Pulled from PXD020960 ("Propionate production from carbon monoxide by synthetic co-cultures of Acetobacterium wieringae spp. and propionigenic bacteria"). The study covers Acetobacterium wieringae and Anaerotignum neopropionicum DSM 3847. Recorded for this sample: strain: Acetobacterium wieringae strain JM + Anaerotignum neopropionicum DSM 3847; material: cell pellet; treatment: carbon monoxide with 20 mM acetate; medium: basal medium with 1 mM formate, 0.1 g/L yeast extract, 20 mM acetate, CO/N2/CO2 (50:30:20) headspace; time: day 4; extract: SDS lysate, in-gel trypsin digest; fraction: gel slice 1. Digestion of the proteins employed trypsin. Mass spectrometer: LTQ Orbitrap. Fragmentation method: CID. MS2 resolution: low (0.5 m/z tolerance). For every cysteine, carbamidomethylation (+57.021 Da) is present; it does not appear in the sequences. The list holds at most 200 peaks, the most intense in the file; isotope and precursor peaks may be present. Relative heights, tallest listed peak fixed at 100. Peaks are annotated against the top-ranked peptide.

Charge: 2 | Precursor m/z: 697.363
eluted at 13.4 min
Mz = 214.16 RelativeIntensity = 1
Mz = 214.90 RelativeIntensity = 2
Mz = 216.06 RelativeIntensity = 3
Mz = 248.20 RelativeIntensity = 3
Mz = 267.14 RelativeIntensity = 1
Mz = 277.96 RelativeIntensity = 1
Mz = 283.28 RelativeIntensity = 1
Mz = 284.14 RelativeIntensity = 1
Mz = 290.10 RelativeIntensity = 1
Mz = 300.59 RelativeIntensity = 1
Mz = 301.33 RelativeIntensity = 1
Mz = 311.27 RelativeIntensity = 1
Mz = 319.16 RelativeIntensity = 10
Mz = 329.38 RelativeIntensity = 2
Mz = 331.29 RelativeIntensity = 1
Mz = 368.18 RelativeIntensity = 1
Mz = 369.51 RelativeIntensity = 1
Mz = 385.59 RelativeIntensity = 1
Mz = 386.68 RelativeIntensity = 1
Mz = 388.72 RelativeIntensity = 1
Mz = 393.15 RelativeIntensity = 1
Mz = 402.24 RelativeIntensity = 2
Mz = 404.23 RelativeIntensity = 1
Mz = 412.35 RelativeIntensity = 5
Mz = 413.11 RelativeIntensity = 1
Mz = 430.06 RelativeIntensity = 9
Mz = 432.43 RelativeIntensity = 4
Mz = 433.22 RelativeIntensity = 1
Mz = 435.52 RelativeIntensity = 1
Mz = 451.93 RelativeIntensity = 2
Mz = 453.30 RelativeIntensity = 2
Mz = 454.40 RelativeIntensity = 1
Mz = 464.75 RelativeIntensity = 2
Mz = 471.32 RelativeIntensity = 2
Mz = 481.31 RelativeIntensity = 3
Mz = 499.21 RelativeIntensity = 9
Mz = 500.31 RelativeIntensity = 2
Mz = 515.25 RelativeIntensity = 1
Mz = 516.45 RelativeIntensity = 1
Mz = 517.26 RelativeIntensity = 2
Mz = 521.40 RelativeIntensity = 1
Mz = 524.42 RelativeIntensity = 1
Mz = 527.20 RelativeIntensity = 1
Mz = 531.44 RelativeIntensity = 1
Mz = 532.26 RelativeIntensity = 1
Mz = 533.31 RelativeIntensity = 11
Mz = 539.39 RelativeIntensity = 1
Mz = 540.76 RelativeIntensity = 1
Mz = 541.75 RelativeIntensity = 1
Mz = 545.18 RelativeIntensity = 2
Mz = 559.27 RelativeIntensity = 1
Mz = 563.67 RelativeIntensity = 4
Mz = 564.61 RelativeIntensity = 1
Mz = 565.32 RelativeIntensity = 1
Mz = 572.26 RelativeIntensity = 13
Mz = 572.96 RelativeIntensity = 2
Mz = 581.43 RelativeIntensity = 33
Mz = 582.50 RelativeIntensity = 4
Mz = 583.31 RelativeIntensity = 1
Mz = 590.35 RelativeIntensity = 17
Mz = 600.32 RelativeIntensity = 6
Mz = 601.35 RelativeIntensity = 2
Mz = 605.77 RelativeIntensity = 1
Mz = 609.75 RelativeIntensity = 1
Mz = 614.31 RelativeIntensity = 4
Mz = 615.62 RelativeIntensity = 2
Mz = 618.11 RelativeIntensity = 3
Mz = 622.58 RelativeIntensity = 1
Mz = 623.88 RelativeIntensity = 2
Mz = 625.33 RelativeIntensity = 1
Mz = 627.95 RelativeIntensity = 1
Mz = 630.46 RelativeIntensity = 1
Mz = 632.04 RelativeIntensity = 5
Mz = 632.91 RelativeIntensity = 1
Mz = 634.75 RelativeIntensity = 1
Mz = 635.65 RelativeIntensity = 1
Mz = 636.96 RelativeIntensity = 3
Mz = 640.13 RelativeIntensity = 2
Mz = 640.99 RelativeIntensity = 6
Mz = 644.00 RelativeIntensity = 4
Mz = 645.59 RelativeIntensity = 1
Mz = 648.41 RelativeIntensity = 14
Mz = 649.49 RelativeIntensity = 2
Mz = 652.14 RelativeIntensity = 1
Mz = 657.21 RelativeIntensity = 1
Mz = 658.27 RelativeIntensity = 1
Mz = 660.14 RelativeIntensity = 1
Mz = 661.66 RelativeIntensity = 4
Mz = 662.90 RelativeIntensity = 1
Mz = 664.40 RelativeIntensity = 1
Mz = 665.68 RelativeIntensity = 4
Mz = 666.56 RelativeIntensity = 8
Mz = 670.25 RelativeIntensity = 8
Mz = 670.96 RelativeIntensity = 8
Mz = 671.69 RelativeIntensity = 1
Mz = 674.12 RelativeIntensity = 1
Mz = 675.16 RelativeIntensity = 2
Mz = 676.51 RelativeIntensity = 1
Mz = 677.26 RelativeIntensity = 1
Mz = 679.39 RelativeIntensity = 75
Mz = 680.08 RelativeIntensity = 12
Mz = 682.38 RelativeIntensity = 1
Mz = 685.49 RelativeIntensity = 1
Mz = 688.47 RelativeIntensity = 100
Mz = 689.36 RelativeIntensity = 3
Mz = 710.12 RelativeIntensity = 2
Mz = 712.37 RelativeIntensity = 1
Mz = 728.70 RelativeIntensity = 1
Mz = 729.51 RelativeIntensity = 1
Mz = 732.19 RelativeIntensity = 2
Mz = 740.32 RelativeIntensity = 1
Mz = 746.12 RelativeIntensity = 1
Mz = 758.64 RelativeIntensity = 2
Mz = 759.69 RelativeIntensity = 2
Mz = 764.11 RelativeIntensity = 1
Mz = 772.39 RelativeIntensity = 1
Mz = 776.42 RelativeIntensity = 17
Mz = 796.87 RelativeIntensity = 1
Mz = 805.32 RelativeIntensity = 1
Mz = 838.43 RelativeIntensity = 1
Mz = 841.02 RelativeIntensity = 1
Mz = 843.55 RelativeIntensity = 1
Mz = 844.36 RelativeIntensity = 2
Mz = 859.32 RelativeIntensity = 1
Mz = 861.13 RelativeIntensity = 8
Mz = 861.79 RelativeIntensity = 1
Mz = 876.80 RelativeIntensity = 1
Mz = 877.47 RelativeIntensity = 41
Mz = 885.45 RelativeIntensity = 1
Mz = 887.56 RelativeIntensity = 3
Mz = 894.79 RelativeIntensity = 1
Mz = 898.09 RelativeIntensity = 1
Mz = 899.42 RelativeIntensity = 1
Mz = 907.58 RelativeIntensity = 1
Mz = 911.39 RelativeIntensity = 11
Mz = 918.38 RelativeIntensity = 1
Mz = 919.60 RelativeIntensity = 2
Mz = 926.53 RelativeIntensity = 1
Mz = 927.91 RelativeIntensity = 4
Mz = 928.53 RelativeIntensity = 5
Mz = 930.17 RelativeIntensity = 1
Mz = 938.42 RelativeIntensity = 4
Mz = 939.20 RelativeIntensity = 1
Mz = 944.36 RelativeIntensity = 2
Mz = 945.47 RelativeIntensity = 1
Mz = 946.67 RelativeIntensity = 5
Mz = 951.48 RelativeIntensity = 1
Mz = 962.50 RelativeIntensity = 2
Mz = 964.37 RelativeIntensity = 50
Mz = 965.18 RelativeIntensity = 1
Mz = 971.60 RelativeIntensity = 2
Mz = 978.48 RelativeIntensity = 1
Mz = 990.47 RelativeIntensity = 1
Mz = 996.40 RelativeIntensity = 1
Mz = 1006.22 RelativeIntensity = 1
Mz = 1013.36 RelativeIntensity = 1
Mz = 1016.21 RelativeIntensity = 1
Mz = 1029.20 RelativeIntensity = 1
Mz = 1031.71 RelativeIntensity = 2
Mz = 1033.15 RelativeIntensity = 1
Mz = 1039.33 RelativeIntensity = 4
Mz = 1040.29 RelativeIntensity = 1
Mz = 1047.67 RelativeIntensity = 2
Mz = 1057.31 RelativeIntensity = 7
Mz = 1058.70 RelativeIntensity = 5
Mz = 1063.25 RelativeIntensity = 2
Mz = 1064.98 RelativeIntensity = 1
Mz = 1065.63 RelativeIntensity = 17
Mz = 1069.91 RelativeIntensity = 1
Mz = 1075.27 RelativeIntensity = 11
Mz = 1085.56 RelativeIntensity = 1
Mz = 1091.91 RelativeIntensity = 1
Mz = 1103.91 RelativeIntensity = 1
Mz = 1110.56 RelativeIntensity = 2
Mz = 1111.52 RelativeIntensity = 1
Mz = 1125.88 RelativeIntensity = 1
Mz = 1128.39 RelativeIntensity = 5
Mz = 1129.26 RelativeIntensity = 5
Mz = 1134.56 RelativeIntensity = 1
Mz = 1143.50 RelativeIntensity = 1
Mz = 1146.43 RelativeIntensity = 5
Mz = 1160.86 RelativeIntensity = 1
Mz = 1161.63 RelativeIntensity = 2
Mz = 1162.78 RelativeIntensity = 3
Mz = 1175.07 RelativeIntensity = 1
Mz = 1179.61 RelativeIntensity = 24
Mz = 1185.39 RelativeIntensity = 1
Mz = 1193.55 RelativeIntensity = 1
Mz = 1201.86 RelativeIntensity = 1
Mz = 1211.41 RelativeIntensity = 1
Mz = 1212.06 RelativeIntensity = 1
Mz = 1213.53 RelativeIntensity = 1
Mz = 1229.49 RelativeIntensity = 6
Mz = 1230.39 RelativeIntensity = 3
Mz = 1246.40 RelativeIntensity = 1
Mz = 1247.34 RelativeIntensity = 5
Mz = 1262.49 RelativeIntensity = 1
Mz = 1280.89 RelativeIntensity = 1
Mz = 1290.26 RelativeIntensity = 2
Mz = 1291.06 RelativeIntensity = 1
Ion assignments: 248.20 y2, 319.16 y3, 412.35 b4-H2O, 430.06 b4, 432.43 y4, 499.21 b5-H2O, 517.26 b5, 533.31 y5, 581.43 y11-H2O^2+, 590.35 y11^2+ or a6, 600.32 b6-H2O, 640.99 y12^2+, 648.41 y6, 649.49 y6 isotope, 688.47 parent-H2O^2+, 776.42 y7, 844.36 b8-NH3, 877.47 y8, 944.36 b9-H2O, 945.47 b9-H2O isotope, 962.50 b9, 964.37 y9, 965.18 y9 isotope, 1065.63 y10, 1075.27 b10, 1128.39 b11-H2O, 1146.43 b11, 1161.63 y11-H2O, 1179.61 y11, 1229.49 b12-H2O, 1230.39 b12-H2O isotope
Likeliest peptide: LTNTSTQDTLATK (secure, 99%)
Calculated mass: 1392.7096 Da
Intensity explained: 52%
Bonds covered: 11 of 12
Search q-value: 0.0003
Species: Anaerotignum neopropionicum
Precursor neutral mass: 1392.711 Da